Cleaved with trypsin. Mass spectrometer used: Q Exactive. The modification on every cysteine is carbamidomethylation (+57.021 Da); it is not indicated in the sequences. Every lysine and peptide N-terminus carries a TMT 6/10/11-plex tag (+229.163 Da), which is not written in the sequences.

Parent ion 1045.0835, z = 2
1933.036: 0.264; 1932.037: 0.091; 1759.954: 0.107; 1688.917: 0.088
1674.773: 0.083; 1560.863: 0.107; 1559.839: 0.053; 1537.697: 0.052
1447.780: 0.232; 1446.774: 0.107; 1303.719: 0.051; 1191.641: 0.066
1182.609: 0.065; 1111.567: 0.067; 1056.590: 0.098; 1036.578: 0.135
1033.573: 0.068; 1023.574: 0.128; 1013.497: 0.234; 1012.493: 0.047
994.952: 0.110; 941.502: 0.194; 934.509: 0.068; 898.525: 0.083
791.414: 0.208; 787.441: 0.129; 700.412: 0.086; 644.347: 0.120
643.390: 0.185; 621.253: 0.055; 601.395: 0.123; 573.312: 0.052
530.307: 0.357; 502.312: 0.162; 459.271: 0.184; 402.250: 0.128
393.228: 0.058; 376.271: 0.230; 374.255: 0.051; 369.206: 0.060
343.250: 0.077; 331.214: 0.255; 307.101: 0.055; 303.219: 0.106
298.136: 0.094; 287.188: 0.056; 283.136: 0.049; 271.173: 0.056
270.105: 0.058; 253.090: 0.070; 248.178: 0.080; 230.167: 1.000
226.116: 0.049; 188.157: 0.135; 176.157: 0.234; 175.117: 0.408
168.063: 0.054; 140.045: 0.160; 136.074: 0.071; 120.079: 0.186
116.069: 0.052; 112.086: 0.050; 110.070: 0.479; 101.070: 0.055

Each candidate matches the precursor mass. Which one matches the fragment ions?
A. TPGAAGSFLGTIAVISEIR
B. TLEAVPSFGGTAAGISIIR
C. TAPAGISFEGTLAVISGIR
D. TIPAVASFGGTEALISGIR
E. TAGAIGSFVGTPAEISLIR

Best fit: E

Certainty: 99%
Marked peaks:
m/z 230.167: whole tag
m/z 175.117: y1+
m/z 530.307: b4+
m/z 331.214: b1+
m/z 120.079: imm(F)
m/z 643.390: b5+
m/z 459.271: b3+
m/z 502.312: a4+
m/z 1036.578: parent-NH3++
m/z 787.441: b7+
m/z 402.250: b2+
m/z 601.395: y5+
m/z 1446.774: y14+
m/z 303.219: a1+
m/z 1056.590: y10+
m/z 298.136: int. PAE
m/z 700.412: b6+
m/z 898.525: y8+
m/z 934.509: b8+
m/z 1033.573: b9+
m/z 1191.641: b11+
m/z 271.173: y2-NH3+
m/z 374.255: a2+
m/z 112.086: imm(R-NH3)